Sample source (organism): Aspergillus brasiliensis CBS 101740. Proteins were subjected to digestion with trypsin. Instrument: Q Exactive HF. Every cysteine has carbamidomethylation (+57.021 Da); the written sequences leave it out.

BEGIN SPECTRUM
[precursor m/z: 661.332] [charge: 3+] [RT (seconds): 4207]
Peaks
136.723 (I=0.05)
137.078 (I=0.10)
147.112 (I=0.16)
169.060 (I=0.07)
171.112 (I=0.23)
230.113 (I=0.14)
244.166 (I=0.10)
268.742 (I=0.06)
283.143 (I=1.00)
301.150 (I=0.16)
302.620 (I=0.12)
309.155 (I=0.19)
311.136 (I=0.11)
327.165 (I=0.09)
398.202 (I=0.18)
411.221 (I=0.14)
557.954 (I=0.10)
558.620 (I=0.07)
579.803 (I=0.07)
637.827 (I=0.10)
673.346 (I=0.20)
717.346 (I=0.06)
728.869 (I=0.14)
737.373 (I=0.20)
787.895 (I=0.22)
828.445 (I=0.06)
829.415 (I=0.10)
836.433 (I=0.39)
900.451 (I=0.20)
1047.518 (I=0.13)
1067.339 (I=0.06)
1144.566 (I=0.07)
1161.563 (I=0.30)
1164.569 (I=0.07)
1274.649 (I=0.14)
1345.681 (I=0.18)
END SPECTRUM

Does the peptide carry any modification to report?
No modifications to list.

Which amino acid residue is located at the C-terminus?
Lysine, symbol K.

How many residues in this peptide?
The peptide is 16 residues long.

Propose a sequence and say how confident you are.
#1 YFPTQALNFAFRDTYK [very strong, 99%]

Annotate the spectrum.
{"147.112": "y1", "230.113": "int(TQ)", "283.143": "a2", "301.150": "int(TQA)", "309.155": "int(PTQ-H2O)", "311.136": "b2", "327.165": "int(PTQ)", "398.202": "int(PTQA)", "411.221": "y3", "557.954": "y14 3+", "637.827": "y10 2+", "673.346": "y11 2+", "728.869": "b12 2+", "737.373": "y12 2+", "787.895": "y13 2+", "829.415": "y6", "900.451": "y7", "1047.518": "y8", "1161.563": "y9", "1274.649": "y10", "1345.681": "y11"}